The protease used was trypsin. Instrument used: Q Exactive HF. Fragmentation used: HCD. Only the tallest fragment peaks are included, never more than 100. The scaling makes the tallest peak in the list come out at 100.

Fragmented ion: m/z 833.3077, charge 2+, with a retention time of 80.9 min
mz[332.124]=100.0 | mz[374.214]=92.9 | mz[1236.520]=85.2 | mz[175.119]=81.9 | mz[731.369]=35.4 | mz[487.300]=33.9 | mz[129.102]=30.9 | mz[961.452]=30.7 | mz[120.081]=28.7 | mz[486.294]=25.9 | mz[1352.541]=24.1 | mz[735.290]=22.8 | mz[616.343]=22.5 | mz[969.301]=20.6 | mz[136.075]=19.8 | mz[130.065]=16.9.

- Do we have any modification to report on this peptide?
  Yes. The peptide carries the following: phosphorylation on S1 and carbamidomethylation on C5.

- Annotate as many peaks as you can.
  b3-H3PO4 = 332.124; y3 = 374.214; y10 = 1236.520; y1 = 175.119; y6 = 731.369; y4 = 487.300; y8 = 961.452; imm F = 120.081; y5 = 616.343

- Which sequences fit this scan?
  S(+79.97)FDDC(+57.02)ETDEIAQR (high)

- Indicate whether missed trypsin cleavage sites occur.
  No, none.

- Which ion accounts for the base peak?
  It is b3-H3PO4 at m/z 332.124: the first 3 residues (SFD), charge 1+ after loss of phosphoric acid.

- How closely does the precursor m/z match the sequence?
  Error -1.0 ppm vs. calculated m/z 833.3085.

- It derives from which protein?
  CRC domain-containing protein (CELE_ZK287.1, Q23460), residues 459 to 471.